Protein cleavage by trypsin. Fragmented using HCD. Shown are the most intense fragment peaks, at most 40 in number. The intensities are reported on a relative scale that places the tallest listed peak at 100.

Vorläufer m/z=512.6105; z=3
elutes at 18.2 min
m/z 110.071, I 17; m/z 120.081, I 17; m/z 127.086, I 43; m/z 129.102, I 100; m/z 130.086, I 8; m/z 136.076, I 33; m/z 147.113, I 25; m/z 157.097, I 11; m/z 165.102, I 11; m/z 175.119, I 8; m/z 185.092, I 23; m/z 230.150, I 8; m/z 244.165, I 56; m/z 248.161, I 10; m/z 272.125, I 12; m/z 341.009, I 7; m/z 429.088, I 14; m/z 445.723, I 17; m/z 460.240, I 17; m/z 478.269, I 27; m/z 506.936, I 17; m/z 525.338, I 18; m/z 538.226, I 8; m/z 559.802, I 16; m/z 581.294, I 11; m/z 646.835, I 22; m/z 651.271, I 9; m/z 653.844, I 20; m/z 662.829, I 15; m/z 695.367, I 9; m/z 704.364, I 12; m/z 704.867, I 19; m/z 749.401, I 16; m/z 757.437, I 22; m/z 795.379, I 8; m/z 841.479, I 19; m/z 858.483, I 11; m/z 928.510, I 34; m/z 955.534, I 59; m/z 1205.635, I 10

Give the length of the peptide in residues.
Residue count: 13.

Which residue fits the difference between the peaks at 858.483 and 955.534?
The spacing of 97.051 matches proline (P), whose residue mass is 97.053.

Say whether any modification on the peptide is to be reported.
Nope.

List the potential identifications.
KTTSYPTPRPYPK - 99%

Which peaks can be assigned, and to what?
{"y1-18": 129.102, "y1-17": 130.086, "immonium Y": 136.076, "y1": 147.113, "b3-18^2": 157.097, "b2": 230.150, "y2": 244.165, "y8^2": 478.269, "prec-17^3": 506.936, "y9^2": 559.802, "b5": 581.294, "b11^2": 646.835, "y11^2": 653.844, "b12^2": 695.367, "y12^2": 704.364, "y12^2 iso1": 704.867, "y6": 757.437, "y7": 858.483, "y8": 955.534, "y10": 1205.635}

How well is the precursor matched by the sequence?
A theoretical m/z of 512.6121 puts the error at -3.1 ppm.

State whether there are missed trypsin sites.
1 missed: after K1.

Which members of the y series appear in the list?
y1, y2, y6, y7, y8, y9, y10, y11 and y12.

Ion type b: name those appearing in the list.
b2, b5, b11 and b12.